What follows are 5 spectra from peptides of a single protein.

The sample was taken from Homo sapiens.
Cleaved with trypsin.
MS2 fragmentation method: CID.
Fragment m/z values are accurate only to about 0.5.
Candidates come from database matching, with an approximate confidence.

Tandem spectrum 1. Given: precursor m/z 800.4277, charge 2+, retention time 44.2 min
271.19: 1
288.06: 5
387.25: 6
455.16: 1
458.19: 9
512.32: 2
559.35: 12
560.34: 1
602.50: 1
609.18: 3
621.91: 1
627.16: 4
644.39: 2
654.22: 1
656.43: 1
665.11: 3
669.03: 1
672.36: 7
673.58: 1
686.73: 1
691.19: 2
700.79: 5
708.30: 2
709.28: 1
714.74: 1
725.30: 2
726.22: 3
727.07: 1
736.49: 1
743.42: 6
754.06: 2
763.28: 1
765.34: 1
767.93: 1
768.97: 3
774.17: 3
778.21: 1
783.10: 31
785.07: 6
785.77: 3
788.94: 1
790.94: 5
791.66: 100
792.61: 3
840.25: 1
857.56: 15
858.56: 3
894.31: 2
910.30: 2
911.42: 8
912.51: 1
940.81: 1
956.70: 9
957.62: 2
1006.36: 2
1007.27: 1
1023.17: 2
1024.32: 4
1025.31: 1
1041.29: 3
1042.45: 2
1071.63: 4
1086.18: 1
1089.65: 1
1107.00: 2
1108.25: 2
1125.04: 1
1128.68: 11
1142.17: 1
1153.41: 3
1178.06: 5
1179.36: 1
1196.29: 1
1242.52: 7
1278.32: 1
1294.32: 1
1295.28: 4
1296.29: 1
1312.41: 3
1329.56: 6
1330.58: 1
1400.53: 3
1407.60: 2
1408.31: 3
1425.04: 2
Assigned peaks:
791.66 → precursor-H2O^2+
857.56 → y(8)
559.35 → y(5)
1128.68 → y(11)
458.19 → y(4)
956.70 → y(9)
911.42 → b(10)-NH3
672.36 → y(6)
387.25 → y(3)
1329.56 → y(13)
288.06 → y(2)
700.79 → y(14)^2+
1024.32 → b(11)-NH3
1071.63 → y(10)
627.16 → b(7)-NH3
726.22 → b(8)-NH3
858.56 → y(8) iso1
1041.29 → b(11)
1407.60 → b(15)-H2O
512.32 → b(6)-NH3
725.30 → b(8)-H2O
1042.45 → b(11) iso1
957.62 → y(9) iso1
560.34 → y(5) iso1
1330.58 → y(13) iso1
1025.31 → b(11)-NH3 iso1
727.07 → b(8)-NH3 iso1
912.51 → b(10)-NH3 iso1
Match: QAASNGDVNALTAVIR
Confidence: 99%

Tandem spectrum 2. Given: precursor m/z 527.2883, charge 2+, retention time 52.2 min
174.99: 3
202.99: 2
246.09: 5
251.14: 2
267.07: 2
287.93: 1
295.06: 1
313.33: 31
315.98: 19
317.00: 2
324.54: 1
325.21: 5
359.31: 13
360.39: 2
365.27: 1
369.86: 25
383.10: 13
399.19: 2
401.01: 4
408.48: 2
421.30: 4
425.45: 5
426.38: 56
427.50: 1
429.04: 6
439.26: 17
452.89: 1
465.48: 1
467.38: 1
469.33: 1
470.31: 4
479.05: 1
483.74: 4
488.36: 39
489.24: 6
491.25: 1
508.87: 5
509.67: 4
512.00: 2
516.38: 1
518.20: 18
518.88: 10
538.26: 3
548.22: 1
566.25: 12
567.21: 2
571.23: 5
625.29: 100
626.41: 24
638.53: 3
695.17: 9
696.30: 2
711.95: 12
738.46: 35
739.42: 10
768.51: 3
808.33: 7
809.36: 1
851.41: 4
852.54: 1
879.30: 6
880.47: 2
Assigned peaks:
625.29 → y(5)
426.38 → y(7)^2+
488.36 → y(4)
738.46 → y(6)
313.33 → y(5)^2+
369.86 → y(6)^2+
626.41 → y(5) iso1
315.98 → b(3)
518.20 → precursor-H2O^2+
359.31 → y(3)
566.25 → b(5)
739.42 → y(6) iso1
695.17 → b(6)
808.33 → b(7)
879.30 → b(8)
489.24 → y(4) iso1
429.04 → b(4)
246.09 → y(2)
483.74 → y(8)^2+
470.31 → y(4)-H2O
538.26 → a(5)
567.21 → b(5) iso1
696.30 → b(6) iso1
360.39 → y(3) iso1
880.47 → b(8) iso1
809.36 → b(7) iso1
Match: SDIIHELAR
Confidence: 99%

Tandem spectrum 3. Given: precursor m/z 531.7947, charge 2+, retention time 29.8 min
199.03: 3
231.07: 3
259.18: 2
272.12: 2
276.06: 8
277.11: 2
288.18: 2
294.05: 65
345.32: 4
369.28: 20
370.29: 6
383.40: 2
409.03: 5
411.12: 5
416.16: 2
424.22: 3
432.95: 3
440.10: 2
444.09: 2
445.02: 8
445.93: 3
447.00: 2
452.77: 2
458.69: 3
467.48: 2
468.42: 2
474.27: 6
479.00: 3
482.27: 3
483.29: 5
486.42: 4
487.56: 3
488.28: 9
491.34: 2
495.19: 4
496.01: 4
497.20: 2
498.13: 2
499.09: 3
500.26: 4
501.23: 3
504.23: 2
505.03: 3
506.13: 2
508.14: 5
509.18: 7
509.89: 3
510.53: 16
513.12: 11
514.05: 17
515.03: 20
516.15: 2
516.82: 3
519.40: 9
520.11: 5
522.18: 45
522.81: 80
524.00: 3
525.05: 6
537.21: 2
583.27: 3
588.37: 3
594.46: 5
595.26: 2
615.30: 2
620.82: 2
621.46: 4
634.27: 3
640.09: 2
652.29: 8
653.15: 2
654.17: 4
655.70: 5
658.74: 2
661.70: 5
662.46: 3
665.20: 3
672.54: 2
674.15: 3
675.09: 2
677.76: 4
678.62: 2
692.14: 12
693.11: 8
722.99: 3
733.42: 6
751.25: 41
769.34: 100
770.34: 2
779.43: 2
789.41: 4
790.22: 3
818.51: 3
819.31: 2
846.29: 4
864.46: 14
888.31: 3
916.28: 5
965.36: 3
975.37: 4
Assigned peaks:
769.34 → b(7)
522.81 → precursor-H2O^2+
294.05 → y(2)
751.25 → y(6)
864.46 → y(7)
652.29 → y(5)
276.06 → y(2)-H2O
411.12 → b(4)
634.27 → y(5)-H2O
199.03 → b(2)
770.34 → b(7) iso1
537.21 → y(4)
653.15 → y(5) iso1
Match: PTLVDKDFK
Confidence: 99%

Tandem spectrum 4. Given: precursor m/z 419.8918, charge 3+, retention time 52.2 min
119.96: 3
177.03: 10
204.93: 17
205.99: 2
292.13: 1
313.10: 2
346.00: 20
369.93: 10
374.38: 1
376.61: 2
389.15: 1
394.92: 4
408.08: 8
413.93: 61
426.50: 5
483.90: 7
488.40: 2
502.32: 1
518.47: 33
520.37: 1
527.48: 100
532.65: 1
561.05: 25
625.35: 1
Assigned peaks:
527.48 → y(9)^2+
413.93 → precursor-H2O^3+
518.47 → y(9)-H2O^2+
346.00 → y(9)-H2O^3+
204.93 → b(2)
177.03 → a(2)
369.93 → y(6)^2+
483.90 → y(8)^2+
426.50 → y(7)^2+
119.96 → immonium F
488.40 → y(4)
313.10 → y(5)^2+
376.61 → b(7)-H2O^2+
625.35 → y(5)
Match: GFSDIIHELAR
Confidence: 99%

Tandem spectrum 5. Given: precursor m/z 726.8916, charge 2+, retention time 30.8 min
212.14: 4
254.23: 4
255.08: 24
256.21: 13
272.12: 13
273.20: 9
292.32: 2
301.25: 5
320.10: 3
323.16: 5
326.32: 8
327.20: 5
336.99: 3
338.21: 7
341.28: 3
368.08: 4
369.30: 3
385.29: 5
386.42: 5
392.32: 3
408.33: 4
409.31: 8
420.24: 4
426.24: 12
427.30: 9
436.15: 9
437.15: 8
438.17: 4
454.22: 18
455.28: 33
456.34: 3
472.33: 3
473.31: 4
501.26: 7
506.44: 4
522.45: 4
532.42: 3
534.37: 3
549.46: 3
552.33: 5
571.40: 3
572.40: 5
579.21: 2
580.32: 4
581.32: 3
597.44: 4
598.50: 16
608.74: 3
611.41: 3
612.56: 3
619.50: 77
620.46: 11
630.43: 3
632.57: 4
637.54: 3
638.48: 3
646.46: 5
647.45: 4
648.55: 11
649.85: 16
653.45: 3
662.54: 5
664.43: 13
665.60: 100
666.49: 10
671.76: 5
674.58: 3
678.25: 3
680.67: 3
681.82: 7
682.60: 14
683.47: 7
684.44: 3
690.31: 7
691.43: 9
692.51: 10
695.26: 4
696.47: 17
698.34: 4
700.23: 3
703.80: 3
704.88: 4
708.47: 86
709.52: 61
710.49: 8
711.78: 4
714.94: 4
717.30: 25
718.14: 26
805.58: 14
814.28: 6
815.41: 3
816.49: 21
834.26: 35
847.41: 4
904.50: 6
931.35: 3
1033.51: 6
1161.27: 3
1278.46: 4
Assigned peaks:
619.50 → y(5)
834.26 → b(8)
718.14 → precursor-H2O^2+
717.30 → b(7)-H2O
816.49 → b(8)-H2O
649.85 → y(11)^2+
805.58 → y(7)
648.55 → b(6)
620.46 → y(5) iso1
420.24 → b(4)
408.33 → y(3)-NH3
522.45 → y(4)
630.43 → b(6)-H2O
392.32 → a(4)
549.46 → b(5)
532.42 → b(5)-NH3
292.32 → b(3)
Match: PGHQEVSVPPHLR
Confidence: 99%

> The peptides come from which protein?
Ankyrin repeat domain-containing protein 55 (ANKRD55, Q3KP44).

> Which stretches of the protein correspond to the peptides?
QAASNGDVNALTAVIR (33-48), PTLVDKDFK (188-196), GFSDIIHELAR (242-252), SDIIHELAR (244-252), PGHQEVSVPPHLR (524-536).

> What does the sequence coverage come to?
covered=49; length=614 residues; coverage=8%